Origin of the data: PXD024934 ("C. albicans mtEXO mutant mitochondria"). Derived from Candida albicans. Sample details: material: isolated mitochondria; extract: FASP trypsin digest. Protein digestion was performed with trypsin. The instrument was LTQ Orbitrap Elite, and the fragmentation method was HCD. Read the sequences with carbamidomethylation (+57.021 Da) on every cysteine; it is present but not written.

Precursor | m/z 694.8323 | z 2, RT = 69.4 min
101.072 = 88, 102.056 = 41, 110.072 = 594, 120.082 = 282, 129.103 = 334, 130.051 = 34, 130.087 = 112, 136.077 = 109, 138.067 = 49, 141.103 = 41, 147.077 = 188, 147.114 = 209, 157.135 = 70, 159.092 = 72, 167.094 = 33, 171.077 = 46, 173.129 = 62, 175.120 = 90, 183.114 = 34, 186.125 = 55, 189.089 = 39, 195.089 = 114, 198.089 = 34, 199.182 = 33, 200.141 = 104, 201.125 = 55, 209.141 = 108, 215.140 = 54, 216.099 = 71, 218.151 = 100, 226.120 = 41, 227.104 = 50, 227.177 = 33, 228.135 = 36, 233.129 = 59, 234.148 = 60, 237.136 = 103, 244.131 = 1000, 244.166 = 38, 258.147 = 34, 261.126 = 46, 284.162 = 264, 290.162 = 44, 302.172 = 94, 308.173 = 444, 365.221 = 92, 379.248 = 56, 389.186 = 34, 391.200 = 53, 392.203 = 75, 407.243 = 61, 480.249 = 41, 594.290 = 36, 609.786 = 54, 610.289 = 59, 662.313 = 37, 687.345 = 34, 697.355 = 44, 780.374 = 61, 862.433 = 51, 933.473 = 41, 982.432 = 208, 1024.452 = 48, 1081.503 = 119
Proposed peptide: LGHVSDWNDFAK
Confidence in the match: 90%
Mods: none | Chemical formula: C63H89N17O19 | Precursor error: -1.5 ppm | Explained intensity: 47% | Cleavages seen: 9 of 11 | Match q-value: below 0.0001 | Organism: Candida albicans
Fragment assignments:
101.072 = 88 [?], 102.056 = 41 [?], 110.072 = 594 [immonium H], 120.082 = 282 [immonium F], 129.103 = 334 [y(1)-H2O], 130.051 = 34 [?], 130.087 = 112 [y(1)-NH3], 136.077 = 109 [?], 138.067 = 49 [?], 141.103 = 41 [?], 147.077 = 188 [?], 147.114 = 209 [y(1)], 157.135 = 70 [?], 159.092 = 72 [immonium W], 167.094 = 33 [?], 171.077 = 46 [?], 173.129 = 62 [?], 175.120 = 90 [?], 183.114 = 34 [?], 186.125 = 55 [?], 189.089 = 39 [?], 195.089 = 114 [?], 198.089 = 34 [?], 199.182 = 33 [?], 200.141 = 104 [y(2)-H2O], 201.125 = 55 [y(2)-NH3], 209.141 = 108 [?], 215.140 = 54 [?], 216.099 = 71 [?], 218.151 = 100 [y(2)], 226.120 = 41 [?], 227.104 = 50 [?], 227.177 = 33 [?], 228.135 = 36 [?], 233.129 = 59 [?], 234.148 = 60 [?], 237.136 = 103 [?], 244.131 = 1000 [?], 244.166 = 38 [?], 258.147 = 34 [?], 261.126 = 46 [?], 284.162 = 264 [?], 290.162 = 44 [b(3)-H2O], 302.172 = 94 [?], 308.173 = 444 [b(3)], 365.221 = 92 [y(3)], 379.248 = 56 [a(4)], 389.186 = 34 [b(7)-H2O 2+], 391.200 = 53 [?], 392.203 = 75 [?], 407.243 = 61 [b(4)], 480.249 = 41 [y(4)], 594.290 = 36 [y(5)], 609.786 = 54 [y(10) 2+], 610.289 = 59 [y(10) 2+ iso1], 662.313 = 37 [?], 687.345 = 34 [?], 697.355 = 44 [?], 780.374 = 61 [y(6)], 862.433 = 51 [?], 933.473 = 41 [?], 982.432 = 208 [y(8)], 1024.452 = 48 [b(9)], 1081.503 = 119 [y(9)]